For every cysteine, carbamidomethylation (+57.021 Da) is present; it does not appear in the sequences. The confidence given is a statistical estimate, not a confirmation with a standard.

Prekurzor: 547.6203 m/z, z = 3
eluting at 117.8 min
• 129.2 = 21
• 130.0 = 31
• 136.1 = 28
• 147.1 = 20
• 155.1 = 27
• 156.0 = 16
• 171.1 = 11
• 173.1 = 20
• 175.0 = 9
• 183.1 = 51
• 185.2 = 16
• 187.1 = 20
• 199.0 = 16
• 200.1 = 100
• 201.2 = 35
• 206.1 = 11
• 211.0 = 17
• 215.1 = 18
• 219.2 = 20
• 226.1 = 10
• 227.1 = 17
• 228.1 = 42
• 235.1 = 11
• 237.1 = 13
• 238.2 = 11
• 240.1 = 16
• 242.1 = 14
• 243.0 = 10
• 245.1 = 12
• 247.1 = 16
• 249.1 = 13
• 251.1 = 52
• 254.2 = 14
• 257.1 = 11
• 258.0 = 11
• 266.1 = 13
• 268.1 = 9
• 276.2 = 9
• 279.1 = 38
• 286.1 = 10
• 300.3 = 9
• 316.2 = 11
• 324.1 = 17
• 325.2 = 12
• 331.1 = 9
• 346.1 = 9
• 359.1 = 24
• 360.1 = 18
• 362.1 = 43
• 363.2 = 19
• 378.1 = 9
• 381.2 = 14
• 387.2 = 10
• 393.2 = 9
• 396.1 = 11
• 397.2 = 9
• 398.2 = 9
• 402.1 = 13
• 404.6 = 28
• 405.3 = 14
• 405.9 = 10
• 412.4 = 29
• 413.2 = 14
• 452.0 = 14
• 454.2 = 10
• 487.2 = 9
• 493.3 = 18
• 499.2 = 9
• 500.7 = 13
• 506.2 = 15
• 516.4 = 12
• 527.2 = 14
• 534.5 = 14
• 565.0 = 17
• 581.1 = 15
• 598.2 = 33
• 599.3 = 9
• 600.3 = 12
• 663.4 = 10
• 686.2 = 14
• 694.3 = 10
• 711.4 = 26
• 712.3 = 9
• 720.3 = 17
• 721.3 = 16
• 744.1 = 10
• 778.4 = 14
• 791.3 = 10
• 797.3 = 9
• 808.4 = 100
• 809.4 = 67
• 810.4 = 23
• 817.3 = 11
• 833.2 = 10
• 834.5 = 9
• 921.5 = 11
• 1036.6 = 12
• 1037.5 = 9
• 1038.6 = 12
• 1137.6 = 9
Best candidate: NLMFVDIPIADHQK (very strong)
Chemical formula: C74H117N19O21S; Precursor mass error: -0.1 ppm; Share of listed intensity explained: 31%; Cleavages seen: 10 of 13; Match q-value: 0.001; Source protein: Mannan-binding lectin serine protease 2 (Masp2, Q91WP0); Location: 584-597; Species: Mus musculus; Neutral mass: 1639.839 Da; Order not fixed by the main ion series: N1-L2, M3-F4, H12-Q13
Assignments:
a2+	200.1
y7+	808.4
y7+ iso1	809.4
b2+	228.1
y5+	598.2
y3+	412.4
y7++	404.6
y6+	711.4
y1+	147.1
b6+	720.3
b4+	506.2
y4+	527.2
y9+	1036.6
y2-H2O+	257.1
y8+	921.5
y6-NH3+	694.3
y9+ iso1	1037.5
y6+ iso1	712.3
y5+ iso1	599.3
a3+	331.1

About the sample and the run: The biological material was derived from Mus musculus. Digest: trypsin. The fragment scans are low resolution (about ±0.5 m/z).